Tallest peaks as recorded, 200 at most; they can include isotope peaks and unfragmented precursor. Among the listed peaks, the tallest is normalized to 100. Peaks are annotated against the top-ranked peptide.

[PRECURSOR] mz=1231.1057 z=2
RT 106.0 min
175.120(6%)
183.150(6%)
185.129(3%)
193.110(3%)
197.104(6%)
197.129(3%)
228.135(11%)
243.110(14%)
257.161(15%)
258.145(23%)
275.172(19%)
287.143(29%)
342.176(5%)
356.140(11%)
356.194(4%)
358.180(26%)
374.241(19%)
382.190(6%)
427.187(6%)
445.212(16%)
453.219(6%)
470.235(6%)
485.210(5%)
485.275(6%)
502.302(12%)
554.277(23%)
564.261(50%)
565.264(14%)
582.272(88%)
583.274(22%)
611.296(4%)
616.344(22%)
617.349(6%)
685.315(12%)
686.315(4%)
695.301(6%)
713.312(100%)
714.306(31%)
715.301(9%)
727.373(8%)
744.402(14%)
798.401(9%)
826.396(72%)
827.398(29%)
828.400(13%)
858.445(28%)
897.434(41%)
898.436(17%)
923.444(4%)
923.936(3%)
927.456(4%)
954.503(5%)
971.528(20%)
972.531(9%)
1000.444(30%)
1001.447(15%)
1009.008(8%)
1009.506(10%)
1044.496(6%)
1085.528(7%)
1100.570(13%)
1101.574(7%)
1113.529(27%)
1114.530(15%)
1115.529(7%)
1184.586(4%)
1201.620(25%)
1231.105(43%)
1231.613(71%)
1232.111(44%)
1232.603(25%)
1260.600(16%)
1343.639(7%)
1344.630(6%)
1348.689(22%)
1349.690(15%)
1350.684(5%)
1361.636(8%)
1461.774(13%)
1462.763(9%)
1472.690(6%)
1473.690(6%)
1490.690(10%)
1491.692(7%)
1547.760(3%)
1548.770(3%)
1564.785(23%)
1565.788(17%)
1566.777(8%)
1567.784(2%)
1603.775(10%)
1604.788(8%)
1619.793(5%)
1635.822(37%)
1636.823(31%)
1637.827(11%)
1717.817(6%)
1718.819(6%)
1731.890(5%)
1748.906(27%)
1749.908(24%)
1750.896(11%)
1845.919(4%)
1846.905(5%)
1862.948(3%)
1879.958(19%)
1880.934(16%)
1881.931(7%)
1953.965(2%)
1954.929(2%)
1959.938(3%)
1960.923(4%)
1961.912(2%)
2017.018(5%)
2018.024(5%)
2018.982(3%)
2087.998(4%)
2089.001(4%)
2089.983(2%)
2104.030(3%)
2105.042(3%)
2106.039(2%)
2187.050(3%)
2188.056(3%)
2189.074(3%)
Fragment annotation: b6 at 713.312, b5 at 582.272, b7 at 826.396, precursor(2+) 13C at 1231.613, b5-H2O at 564.261, precursor(2+) 13C2 at 1232.111, precursor(2+) at 1231.105, b8 at 897.434, y14 at 1635.822, y14 13C at 1636.823, b9 at 1000.444, b7 13C at 827.398, b2 at 287.143, y7 at 858.445, y15 at 1748.906, b10 at 1113.529, b3 at 358.180, y10 at 1201.620, a11 at 1232.603, y15 13C at 1749.908, a5 at 554.277, y2-NH3 at 258.145, y13 at 1564.785, y5 at 616.344, b5 13C at 583.274, y11 at 1348.689, y8 at 971.528, y2 at 275.172, y3 at 374.241, y16 at 1879.958, y13 13C at 1565.788, b8 13C at 898.436, b4 at 445.212, b11 at 1260.600, y11 13C at 1349.690, b10 13C at 1114.530, y2-H2O at 257.161, b9 13C at 1001.447, int(NQ) at 243.110, y6 at 744.402, b5-H2O 13C at 565.264, b7 13C2 at 828.400, y12 at 1461.774, y9 at 1100.570, a6 at 685.315, y4 at 502.302, int(SHM) at 356.140, y14 13C2 at 1637.827, int(LN) at 228.135, b14 at 1603.775, b13 at 1490.690, y17(2+) 13C at 1009.506, a7 at 798.401, y8 13C at 972.531, b14 13C at 1604.788, y17(2+) at 1009.008, b12 at 1361.636, y6-NH3 at 727.373, b10 13C2 at 1115.529, b13 13C at 1491.692, a10 at 1085.528, y9 13C at 1101.574, b12-H2O at 1343.639, int(HMI) at 382.190, y5 13C at 617.349, b13-H2O at 1472.690, b13-H2O 13C at 1473.690, b18(2+) at 1044.496, int(LNQN) at 470.235, y4-NH3 at 485.275, b15 at 1717.817, b12-H2O 13C at 1344.630, b6-H2O at 695.301, b15 13C at 1718.819, int(NQNQ) at 485.210, y15-NH3 at 1731.890, y17 13C at 2018.024, y8-NH3 at 954.503, y17 at 2017.018, y11 13C2 at 1350.684, int(NQV) at 342.176, y10-NH3 at 1184.586, a6 13C at 686.315, b16(2+) at 923.444, int(LNQ) at 356.194, b19 13C at 2188.056, y13-NH3 at 1547.760, y18 13C at 2105.042, int(IA) at 185.129, b19 at 2187.050, b19 13C2 at 2189.074, y18 at 2104.030, y13-NH3 13C at 1548.770, y18 13C2 at 2106.039
Proposed sequence: (+42.01)-MIASHMIACLFTELNQNQVQK (confident, 99%)
Mods: acetylation on the N-terminus
Error: +0.2 ppm
Bond coverage: 18 of 20
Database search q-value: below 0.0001

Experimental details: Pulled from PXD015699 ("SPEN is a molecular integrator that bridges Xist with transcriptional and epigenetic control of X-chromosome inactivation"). organism=Mus musculus. The digest was prepared with trypsin. For these measurements the instrument was Q Exactive HF-X and fragmentation was done by HCD.